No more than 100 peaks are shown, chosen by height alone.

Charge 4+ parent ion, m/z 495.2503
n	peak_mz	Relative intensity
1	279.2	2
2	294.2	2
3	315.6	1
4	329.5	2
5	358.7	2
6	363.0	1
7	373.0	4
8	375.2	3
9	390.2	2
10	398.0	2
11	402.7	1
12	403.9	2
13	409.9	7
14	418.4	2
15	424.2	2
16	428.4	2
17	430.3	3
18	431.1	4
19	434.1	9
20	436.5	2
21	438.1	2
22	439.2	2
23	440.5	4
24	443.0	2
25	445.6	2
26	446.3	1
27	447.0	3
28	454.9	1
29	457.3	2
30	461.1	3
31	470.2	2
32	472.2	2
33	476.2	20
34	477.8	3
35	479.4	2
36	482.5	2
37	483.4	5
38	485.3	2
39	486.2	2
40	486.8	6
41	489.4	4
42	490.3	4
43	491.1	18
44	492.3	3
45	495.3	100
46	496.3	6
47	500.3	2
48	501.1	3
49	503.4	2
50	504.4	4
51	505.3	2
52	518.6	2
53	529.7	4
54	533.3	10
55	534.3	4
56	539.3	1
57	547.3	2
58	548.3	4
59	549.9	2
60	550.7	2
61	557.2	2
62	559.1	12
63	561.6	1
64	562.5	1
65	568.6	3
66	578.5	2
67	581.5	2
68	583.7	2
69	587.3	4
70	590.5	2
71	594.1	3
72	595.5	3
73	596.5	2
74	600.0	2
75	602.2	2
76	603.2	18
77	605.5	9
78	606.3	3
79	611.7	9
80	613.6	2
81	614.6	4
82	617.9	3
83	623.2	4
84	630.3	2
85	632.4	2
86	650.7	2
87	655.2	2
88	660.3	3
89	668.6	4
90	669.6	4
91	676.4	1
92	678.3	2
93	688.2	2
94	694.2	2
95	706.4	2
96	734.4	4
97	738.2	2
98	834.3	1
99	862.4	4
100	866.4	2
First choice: RAFETEQHLSRPYSEK
Confidence in the match: 0.99
Molecular formula: C86H132N26O28
Calculated monoisotopic mass: 1976.9704 Da
Precursor error: +0.8 ppm
Intensity explained: 13%
Bonds covered: 8 of 15
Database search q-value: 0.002
From protein: Zasp-like motif domain-containing protein (pqn-22, H2KZA3)
Residues: 509-524
Observed mass: 1976.972 Da
Residues whose order the peaks leave open: R1-F3, S10-E15
Ions assigned: 559.1 y9++; 434.1 y7++; 605.5 b5+; 611.7 b15+++; 504.4 b4+; 734.4 b6+; 862.4 b7+; 375.2 b3+; 738.2 y12++; 866.4 y7+; 500.3 b8++

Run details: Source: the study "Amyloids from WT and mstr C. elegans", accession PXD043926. Sample: Caenorhabditis elegans. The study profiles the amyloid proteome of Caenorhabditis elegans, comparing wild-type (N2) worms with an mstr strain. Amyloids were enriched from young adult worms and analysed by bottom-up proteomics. Sample conditions: strain: N2; genotype: wild type; material: whole worms; time: young adult; extract: amyloid enrichment (water-recovered, NaCl-precipitated insoluble fraction). Digestion enzyme: trypsin. Run on Orbitrap Fusion Lumos, fragmented with HCD. MS2 resolution: low (0.5 m/z tolerance).